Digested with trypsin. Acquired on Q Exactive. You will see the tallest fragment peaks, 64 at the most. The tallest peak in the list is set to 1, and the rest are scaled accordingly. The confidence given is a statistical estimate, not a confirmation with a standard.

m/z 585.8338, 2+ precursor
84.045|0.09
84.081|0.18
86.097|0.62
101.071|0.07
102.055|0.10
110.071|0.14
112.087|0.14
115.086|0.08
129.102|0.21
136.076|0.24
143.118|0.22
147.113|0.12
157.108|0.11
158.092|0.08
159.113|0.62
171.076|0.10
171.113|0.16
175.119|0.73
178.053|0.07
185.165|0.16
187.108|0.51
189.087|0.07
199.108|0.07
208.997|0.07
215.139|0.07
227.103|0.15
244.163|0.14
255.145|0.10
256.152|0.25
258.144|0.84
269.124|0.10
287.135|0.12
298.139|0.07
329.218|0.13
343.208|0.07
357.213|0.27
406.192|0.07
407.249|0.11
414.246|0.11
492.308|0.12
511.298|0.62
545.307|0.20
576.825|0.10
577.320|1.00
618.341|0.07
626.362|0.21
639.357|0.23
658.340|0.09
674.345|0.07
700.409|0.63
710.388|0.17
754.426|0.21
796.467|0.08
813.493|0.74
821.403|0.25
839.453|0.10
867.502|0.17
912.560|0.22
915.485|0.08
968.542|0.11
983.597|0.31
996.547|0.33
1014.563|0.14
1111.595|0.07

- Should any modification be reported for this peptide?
  No modification to report.

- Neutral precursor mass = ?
  First m/z − 1.00728, then × 2: 1169.653 Da.

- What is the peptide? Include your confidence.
  RVQIEAGIER
Estimated confidence: 99%

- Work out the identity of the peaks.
  Imm-E-H2O (84.045) | Imm-L/I (86.097) | Imm-Q (101.071) | Imm-E (102.055) | Imm-R-NH3 (112.087) | y1-H2O+ (157.108) | y1-NH3+ (158.092) | y1+ (175.119) | y2-NH3+ (287.135) | y5+ (545.307) | precursor-H2O++ (576.825) | precursor-NH3++ (577.320) | b5+ (626.362) | y6+ (674.345) | b7+ (754.426) | b8+ (867.502) | y8+ (915.485) | b9+ (996.547) | y9+ (1014.563)
Further peaks fit a co-eluting peptide: SVAVINSVRPK [z=2] - y1+ (147.113) | b2+ (187.108) | y2+ (244.163) | b3+ (258.144) | b4+ (357.213) | y6+ (700.409) | y7+ (813.493) | y8+ (912.560) | y9+ (983.597)